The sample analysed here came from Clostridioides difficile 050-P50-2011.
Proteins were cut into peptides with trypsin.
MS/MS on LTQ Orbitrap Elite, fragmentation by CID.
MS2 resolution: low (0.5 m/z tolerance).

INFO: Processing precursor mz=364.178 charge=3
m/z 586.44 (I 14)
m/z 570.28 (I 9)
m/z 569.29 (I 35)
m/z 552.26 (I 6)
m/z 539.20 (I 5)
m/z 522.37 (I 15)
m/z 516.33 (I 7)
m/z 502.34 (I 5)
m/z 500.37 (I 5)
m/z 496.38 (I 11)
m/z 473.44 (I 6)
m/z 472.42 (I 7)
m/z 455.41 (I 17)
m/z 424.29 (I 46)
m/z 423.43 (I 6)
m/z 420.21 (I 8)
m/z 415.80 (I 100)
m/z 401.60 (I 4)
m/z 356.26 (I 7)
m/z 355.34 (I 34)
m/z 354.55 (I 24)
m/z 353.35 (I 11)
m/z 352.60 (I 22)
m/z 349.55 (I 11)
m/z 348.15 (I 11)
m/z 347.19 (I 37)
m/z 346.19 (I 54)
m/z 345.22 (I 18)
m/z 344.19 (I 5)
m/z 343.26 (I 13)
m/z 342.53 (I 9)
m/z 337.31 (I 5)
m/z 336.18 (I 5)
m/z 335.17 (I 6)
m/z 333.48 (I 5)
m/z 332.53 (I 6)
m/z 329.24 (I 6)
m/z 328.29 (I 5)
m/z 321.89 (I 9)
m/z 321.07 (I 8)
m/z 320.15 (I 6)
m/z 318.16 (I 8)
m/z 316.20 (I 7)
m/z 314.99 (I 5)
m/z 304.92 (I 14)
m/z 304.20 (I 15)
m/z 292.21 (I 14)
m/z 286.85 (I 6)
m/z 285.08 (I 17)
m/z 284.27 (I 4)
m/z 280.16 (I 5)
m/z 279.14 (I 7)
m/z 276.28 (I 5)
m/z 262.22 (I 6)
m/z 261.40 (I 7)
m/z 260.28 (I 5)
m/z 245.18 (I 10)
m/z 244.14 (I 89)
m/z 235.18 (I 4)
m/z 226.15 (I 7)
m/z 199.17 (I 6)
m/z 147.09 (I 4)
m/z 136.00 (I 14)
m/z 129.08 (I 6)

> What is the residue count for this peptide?
A total of 8 residues.

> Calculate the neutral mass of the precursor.
1089.512 Da, calculated as (m/z − 1.00728) × 3.

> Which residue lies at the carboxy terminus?
Residue: lysine (K).

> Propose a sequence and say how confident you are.
1. KYYNYDPK (good, 90%)

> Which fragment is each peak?
mz,ion
136.00,immonium Y
147.09,y1
244.14,y2
285.08,b4²⁺
292.21,b2
424.29,b6²⁺
455.41,b3
522.37,y4
569.29,b4
570.28,b4 isotope